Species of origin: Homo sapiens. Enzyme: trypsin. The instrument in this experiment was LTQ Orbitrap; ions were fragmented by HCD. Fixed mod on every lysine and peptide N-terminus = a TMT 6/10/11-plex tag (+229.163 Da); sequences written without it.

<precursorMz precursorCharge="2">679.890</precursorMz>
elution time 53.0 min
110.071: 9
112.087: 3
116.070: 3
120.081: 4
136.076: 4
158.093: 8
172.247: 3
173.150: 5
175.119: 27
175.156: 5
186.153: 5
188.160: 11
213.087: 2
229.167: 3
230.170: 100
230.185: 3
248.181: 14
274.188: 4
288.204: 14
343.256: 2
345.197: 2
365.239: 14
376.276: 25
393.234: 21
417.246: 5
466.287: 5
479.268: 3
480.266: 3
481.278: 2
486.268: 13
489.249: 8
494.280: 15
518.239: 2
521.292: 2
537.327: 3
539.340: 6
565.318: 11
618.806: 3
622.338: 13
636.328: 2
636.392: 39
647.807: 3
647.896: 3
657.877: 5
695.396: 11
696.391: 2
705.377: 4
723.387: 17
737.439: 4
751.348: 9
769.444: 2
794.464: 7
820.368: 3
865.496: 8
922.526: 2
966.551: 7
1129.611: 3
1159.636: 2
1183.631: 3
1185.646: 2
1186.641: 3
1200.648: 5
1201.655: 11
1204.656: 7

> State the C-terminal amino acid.
Lysine (K)

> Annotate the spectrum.
230.170 -> intact tag, 636.392 -> y3, 376.276 -> y1, 393.234 -> b1, 723.387 -> b5, 494.280 -> b2, 365.239 -> a1, 622.338 -> b4, 565.318 -> b3, 695.396 -> a5, 865.496 -> y6, 966.551 -> y7, 794.464 -> y5, 539.340 -> y2, 466.287 -> a2, 136.076 -> immonium Y, 737.439 -> y4, 705.377 -> b5-18, 537.327 -> a3

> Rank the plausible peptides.
YTAGTPYK
Estimated confidence: 99%
Alternatives: none

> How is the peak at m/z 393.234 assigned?
Ion b1 is the peak at m/z 393.234: the first residue (Y), charge 1+.

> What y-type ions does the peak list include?
y1, y2, y3, y4, y5, y6 and y7.